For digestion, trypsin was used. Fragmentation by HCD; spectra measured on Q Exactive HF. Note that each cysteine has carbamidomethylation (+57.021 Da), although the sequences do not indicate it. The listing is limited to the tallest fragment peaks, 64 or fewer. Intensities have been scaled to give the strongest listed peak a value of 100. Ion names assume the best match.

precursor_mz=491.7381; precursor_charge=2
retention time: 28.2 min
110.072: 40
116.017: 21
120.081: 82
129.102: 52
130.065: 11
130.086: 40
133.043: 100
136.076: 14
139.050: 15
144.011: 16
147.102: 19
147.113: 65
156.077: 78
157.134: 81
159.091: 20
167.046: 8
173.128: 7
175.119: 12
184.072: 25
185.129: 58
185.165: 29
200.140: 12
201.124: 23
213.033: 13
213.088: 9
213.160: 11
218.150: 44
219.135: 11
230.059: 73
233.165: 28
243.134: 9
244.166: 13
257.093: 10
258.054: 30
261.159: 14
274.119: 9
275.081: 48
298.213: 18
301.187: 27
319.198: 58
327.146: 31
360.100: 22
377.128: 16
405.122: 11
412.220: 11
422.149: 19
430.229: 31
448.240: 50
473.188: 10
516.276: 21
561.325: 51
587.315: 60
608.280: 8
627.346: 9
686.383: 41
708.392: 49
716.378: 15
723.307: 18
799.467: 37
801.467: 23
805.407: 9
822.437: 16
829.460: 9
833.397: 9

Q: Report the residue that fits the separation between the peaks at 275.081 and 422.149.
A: gap=147.068; residue=phenylalanine (F); residue mass=147.068

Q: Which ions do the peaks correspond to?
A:
y1 +K	147.113
y2 +A	218.150
y3 +T	319.198
y4 +E	448.240
y5 +L	561.325
y6 +F	708.392
y7 +N	822.437
b2 +CN	275.081
b3 +F	422.149
y1-18	129.102
y1-17	130.086
y2-18	200.140
y2-17	201.124
y3-18	301.187
y4-18	430.229
y7-17	805.407
b2-17	258.054
b3-17	405.122
a1	133.043
internal FL-28	233.165
internal LE	243.134
internal FL	261.159
imm. F	120.081

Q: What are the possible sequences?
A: CNFLETAK (confidence 99%)
Probable second peptide in the scan: AILVASGAGPK/2 at m/z 492.30, with b2 185.129, y2 244.166, b3 298.213, y6 516.276, y7 587.315, y8 686.383, y9 799.467